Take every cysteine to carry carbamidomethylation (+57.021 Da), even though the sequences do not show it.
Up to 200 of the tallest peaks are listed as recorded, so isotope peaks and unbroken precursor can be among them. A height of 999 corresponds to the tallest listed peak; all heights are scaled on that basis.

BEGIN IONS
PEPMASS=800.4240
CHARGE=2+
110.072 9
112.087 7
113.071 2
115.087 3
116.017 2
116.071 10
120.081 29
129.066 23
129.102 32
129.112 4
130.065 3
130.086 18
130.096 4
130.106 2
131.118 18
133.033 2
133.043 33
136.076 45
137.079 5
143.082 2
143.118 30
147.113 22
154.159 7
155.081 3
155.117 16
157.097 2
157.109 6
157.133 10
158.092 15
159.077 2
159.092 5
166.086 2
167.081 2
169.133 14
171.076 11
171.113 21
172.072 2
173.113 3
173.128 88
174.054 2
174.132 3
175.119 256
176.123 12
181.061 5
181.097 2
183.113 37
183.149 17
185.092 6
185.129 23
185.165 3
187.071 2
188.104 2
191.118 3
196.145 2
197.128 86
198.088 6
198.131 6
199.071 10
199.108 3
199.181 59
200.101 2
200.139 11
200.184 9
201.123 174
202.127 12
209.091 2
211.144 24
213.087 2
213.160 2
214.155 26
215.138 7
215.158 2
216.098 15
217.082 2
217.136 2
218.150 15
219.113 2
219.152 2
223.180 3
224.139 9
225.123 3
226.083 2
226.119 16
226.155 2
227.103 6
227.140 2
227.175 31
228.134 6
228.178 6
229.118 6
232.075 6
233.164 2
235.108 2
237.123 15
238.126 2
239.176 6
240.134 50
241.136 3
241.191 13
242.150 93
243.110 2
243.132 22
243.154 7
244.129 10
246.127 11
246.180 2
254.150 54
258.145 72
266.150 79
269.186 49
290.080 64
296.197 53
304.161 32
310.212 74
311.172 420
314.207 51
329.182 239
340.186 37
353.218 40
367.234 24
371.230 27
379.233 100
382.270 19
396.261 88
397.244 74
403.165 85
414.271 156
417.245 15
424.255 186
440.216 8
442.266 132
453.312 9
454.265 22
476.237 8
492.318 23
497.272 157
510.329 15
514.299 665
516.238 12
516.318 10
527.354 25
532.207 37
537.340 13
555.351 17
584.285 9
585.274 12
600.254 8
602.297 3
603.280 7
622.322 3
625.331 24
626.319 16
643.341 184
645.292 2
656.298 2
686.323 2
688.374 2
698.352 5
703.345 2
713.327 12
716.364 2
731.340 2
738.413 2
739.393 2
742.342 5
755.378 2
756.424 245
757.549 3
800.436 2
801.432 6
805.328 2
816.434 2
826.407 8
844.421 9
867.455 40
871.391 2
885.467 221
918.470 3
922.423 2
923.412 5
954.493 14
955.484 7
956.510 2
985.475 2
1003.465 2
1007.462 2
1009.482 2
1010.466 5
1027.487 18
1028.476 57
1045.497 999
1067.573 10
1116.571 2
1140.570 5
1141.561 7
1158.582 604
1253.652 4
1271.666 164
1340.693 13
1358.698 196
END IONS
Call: AGISLICELEPLER
Confidence in the match: secure
Competing matches: none found
Modifications: only the fixed ones
Elemental formula: C69H118N18O23S
Theoretical neutral mass: 1598.8338 Da
Precursor mass error: -0.2 ppm
Bonds covered: 12 of 13
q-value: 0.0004
Observed mass: 1598.833 Da
Order not fixed by the main ion series: A1-G2
Annotation: y8 (1045.497) | y4 (514.299) | y9 (1158.582) | b4-H2O (311.172) | y1 (175.119) | y6 (756.424) | b4 (329.182) | y7 (885.467) | y11 (1358.698) | b5-H2O (424.255) | y5 (643.341) | int. IS (201.123) | y10 (1271.666) | y4-NH3 (497.272) | a5 (414.271) | b5 (442.266) | b3 (242.150) | int. IS-CO (173.128) | int. ICE (403.165) | int. GIS (258.145) | int. CE (290.080) | int. LI-CO (199.181) | y8-NH3 (1028.476) | int. ISL-H2O (296.197) | int. ISL (314.207) | int. GIS-H2O (240.134) | y7-H2O (867.455) | int. CELE (532.207) | int. IS-H2O (183.113) | int. LEP (340.186) | Imm-C(cam) (133.043) | y2 (304.161) | int. LI (227.175) | int. GI-CO (143.118) | int. GISL (371.230) | a3 (214.155) | a6 (527.354) | int. PL (211.144) | y5-H2O (625.331) | b2 (129.066) | int. EL (243.132) | int. GI (171.113) | y8-H2O (1027.487) | int. PL-CO (183.149) | b6 (555.351) | y5-NH3 (626.319) | y3 (417.245) | y1-NH3 (158.092) | b6-H2O (537.340) | y11-H2O (1340.693) | y1+i (176.123) | int. IS+i (202.127) | b3-H2O (224.139) | int. LI-CO+i (200.184) | b8 (844.421) | b8-H2O (826.407) | b3+i (243.154) | y9-NH3 (1141.561) | int. EL-CO (215.138) | Imm-R-NH3 (112.087) | y1-H2O (157.109) | int. LI+i (228.178) | int. EP (227.103) | y9-H2O (1140.570) | Imm-R (129.112) | y10-H2O (1253.652) | int. EL-H2O (225.123) | int. GIS-H2O+i (241.136) | int. EP-CO (199.108) | int. IS-CO+i (174.132) | a3+i (215.158) | a8 (816.434) | y6-H2O (738.413) | int. EP-H2O (209.091) | y6-NH3 (739.393)

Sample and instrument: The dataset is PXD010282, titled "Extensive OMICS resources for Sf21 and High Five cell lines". Species in the dataset: Spodoptera frugiperda and Trichoplusia ni. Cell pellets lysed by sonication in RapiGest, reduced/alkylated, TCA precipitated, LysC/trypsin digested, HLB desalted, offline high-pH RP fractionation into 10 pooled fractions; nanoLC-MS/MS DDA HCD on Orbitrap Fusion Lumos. Conditions of this sample: strain: Sf21; material: cells; extract: tryptic peptides, high pH reversed-phase prefractionated; method: MaxQuant Andromeda peak list, HCD FTMS. Digestion enzyme: trypsin. Peaks come from MaxQuant's processed lists, in which most multiply charged fragments are given as 1+.